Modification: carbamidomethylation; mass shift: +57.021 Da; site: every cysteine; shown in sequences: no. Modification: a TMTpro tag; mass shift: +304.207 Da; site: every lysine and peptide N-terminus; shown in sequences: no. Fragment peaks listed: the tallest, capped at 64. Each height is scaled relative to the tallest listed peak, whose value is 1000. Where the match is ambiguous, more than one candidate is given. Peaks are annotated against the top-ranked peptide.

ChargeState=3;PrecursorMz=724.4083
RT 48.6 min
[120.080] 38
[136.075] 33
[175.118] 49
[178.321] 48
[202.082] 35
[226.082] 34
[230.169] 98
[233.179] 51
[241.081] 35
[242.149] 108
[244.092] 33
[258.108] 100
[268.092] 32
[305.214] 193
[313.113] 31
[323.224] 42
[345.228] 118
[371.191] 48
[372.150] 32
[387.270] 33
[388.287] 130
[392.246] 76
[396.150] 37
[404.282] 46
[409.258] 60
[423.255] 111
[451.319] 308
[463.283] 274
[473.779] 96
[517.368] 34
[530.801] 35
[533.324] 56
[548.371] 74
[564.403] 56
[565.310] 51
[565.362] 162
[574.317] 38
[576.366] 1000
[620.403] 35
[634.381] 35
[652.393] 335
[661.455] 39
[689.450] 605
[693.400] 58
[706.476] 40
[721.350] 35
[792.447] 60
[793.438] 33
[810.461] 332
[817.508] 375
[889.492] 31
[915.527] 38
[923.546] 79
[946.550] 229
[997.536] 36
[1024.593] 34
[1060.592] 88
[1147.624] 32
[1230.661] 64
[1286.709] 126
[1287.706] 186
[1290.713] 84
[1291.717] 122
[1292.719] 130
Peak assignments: 451.319: y1 +K, 565.362: y2 +N, 652.393: y3 +S, 810.461: y5 +SA, 923.546: y6 +L, 1024.593: y7 +T, 392.246: b1 +S, 463.283: b2 +A, 576.366: b3 +I, 689.450: b4 +L, 817.508: b5 +Q, 946.550: b6 +E, 1060.592: b7 +N, 1147.624: b8 +S, 634.381: y3-H2O, 792.447: y5-H2O, 793.438: y5-NH3, 1230.661: b9-H2O, 548.371: a3, 661.455: a4, 202.082: int. NS, 226.082: int. EN-H2O, 242.149: int. LQ, 244.092: int. EN, 258.108: int. QE, 371.191: int. LQE, 372.150: int. QEN, 305.214: cleaved tag
Peptide: SAILQENSTLSASNK
How sure: very strong, 99%
Mods: only the fixed ones
Calculated mass: 2170.2091 Da
Precursor error: -2.8 ppm
Bond coverage: 13 of 14
From protein: Ubiquitin carboxyl-terminal hydrolase 3 (USP3, Q9Y6I4)
Residues the ladder does not order: S11-A12

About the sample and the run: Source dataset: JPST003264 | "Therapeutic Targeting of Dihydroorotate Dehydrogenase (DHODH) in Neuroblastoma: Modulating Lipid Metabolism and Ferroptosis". The sample material stems from Homo sapiens. Cells lysed in SDC/SLS phase-transfer buffer, reduced, alkylated, Lys-C/trypsin digested, TMTpro 18-plex labelled, pooled, high-pH reversed-phase fractionated into 8 fractions; nano-LC C18 50 min gradient, Orbitrap Fusion Lumos DDA HCD MS2. The sample: strain: SK-N-BE(2)C; material: cells; medium: DMEM with 10% fetal bovine serum; mixed conditions: Regorafenib vs DMSO vehicle, DHODH shRNA knockdown vs LacZ control; fraction: fraction 7. The protease here was trypsin. The spectra come from Orbitrap Fusion Lumos, and fragmentation was by HCD.